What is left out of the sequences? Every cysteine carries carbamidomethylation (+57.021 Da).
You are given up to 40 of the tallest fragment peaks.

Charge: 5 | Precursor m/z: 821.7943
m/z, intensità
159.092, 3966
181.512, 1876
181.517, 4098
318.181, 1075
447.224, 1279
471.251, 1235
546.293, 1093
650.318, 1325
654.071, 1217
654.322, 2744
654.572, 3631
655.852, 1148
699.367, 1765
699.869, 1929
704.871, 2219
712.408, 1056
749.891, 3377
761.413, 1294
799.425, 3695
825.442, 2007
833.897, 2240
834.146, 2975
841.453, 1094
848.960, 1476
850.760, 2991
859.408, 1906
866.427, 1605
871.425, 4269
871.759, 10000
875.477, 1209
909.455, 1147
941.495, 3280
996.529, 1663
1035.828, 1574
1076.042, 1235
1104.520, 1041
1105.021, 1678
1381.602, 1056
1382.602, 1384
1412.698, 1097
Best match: GFLEVETPMMNMIPGGAAARPFVTHHNDLNM[Oxidation]QLYMR, probability 30%; or GFLEVETPMMNMIPGGAAARPFVTHHNDLNMQLYM[Oxidation]R, probability 10%; or GFLEVETPMMNM[Oxidation]IPGGAAARPFVTHHNDLNMQLYMR, probability 5%; or GFLEVETPM[Oxidation]MNMIPGGAAARPFVTHHNDLNMQLYMR, probability 5%; or something else, probability 50%
Observed mass: 4103.935 Da
What each peak is (top candidate): 318.181 [b3]; 447.224 [b4]; 546.293 [b5]; 871.425 [y23(3+)]; 871.759 [y23(3+) iso1]

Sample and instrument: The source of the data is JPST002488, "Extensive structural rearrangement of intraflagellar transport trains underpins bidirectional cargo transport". Species sampled: Chlamydomonas reinhardtii. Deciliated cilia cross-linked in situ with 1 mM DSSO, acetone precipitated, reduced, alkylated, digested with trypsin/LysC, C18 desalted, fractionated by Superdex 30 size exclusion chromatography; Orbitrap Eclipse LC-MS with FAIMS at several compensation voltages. The sample: strain: CC-4422 (dhc1b-3, mt+); genotype: dhc1b-3 temperature-sensitive dynein-2 heavy chain mutant; material: cilia; treatment: 34 °C for 10 hours, in situ DSSO cross-linking; medium: Tris-acetate-phosphate (TAP); extract: DSSO cross-linked peptides, size exclusion chromatography fraction; fraction: SEC B2. The proteins underwent trypsin digestion. Instrument for these spectra: Orbitrap Eclipse.